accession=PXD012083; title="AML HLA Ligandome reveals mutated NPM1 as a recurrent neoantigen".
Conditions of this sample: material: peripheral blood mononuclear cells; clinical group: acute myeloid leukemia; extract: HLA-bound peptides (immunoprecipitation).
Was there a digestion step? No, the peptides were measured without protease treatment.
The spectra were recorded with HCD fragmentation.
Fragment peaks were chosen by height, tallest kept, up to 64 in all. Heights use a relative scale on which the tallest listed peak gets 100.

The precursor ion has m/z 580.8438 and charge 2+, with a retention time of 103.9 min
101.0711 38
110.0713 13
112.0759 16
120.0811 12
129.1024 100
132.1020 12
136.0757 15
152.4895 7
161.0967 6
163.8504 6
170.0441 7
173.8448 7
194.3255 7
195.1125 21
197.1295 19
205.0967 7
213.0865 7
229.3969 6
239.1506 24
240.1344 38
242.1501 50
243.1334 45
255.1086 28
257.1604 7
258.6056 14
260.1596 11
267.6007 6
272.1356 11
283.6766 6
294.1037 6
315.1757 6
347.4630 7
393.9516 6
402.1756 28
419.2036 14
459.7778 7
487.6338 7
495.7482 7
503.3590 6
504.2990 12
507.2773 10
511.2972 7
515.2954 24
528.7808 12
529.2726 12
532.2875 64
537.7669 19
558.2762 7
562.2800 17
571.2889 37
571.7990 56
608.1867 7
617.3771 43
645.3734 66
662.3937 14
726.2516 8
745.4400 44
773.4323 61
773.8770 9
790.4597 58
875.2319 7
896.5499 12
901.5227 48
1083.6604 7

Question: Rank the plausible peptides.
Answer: DRFLLQKQL
Assignment confidence: 99%

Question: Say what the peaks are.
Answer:
immonium Q 101.0711
immonium F 120.0811
y1 132.1020
y2-H2O 242.1501
y2-NH3 243.1334
b2-NH3 255.1086
y2 260.1596
b2 272.1356
b3-NH3 402.1756
b3 419.2036
b8++ 515.2954
b4 532.2875
a5 617.3771
b5 645.3734
a6 745.4400
b6 773.4323
b7 901.5227

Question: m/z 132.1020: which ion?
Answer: For m/z 132.1020, the assignment is y1: the last residue (L), charge 1+.

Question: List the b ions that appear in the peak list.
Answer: b2, b3, b4, b5, b6, b7 and b8.